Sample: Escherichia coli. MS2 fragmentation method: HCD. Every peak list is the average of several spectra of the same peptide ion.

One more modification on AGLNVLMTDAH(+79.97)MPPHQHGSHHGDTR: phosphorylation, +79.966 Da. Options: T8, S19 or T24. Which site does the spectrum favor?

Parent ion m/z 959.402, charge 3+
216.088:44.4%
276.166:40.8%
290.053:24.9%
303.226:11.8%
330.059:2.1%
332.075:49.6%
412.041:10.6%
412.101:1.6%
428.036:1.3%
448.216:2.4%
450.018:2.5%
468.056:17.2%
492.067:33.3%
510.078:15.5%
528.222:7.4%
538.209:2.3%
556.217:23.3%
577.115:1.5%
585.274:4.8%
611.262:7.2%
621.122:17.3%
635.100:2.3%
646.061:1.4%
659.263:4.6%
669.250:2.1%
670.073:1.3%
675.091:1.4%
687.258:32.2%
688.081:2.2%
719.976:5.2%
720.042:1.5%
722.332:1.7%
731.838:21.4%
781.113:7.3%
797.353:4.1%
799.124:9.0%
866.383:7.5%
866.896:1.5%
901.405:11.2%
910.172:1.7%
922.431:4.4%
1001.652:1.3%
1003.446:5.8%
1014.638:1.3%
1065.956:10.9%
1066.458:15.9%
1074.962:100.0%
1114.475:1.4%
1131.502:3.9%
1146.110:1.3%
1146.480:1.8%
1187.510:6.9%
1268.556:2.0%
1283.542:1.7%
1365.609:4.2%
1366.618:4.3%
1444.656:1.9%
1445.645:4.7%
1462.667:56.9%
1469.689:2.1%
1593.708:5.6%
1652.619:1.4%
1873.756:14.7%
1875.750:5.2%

The modified site is T8, giving AGLNVLMT(+79.97)DAH(+79.97)MPPHQHGSHHGDTR. y13++ at 731.838, b10 at 1066.458 and y13 at 1462.667 can be matched with the modification on T8, but not with it on S19. A modification at T8 accounts for y2 at 276.166, y13++ at 731.838 and y13 at 1462.667, whereas one at T24 does not.

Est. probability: 99%
Fragment ions: 1462.667 -> y13, 276.166 -> y2, 731.838 -> y13++, 1066.458 -> b10, 1873.756 -> b16, 866.383 -> y8, 1003.446 -> y9, 1593.708 -> y14, 585.274 -> y5, 1445.645 -> y13-NH3, 1366.618 -> y12 iso1, 1365.609 -> y12, 797.353 -> y14++, 1131.502 -> y10, 448.216 -> y4, 1268.556 -> y11, 1444.656 -> y13-H2O, 1146.480 -> b20++, 722.332 -> y6, 1114.475 -> y10-NH3